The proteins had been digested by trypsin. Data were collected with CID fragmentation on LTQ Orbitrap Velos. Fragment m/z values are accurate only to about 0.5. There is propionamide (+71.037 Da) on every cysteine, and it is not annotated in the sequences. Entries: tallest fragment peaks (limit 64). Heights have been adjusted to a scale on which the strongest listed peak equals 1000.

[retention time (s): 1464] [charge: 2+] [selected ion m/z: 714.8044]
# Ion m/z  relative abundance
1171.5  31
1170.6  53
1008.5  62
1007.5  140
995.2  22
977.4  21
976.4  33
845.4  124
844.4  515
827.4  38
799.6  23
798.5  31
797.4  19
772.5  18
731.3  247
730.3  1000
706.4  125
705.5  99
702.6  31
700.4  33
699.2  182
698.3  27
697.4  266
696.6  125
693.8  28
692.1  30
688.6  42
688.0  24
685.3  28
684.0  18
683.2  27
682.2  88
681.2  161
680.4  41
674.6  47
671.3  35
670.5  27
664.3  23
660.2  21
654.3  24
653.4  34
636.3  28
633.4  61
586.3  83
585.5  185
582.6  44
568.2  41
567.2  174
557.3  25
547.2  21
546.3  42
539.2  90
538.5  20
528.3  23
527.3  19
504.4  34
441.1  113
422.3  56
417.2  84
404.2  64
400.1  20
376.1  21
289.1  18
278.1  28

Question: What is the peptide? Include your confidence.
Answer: EEYYNPSEQNR
Conf.: high, 99%

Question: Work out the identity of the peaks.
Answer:
289.1: y2
404.2: b3-H2O
417.2: y3
422.3: b3
504.4: y8^2
528.3: y4-H2O
546.3: y4
557.3: a4
567.2: b4-H2O
568.2: b4-H2O iso1
585.5: b4 or y9^2
633.4: y5
671.3: a5
681.2: b5-H2O
682.2: b5-H2O iso1
699.2: b5
700.4: b5 iso1
730.3: y6
731.3: y6 iso1
827.4: y7-NH3
844.4: y7
845.4: y7 iso1
1007.5: y8
1008.5: y8 iso1
1170.6: y9
1171.5: y9 iso1

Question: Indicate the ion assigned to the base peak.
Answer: You are looking at y6 at m/z 730.3, which corresponds to the last 6 residues (PSEQNR), charge 1+.

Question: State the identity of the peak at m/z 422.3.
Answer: At m/z 422.3 the ion is b3, which denotes the first 3 residues (EEY), charge 1+.

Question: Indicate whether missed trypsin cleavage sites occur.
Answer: Zero missed sites.

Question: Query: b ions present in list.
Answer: b3 and b5.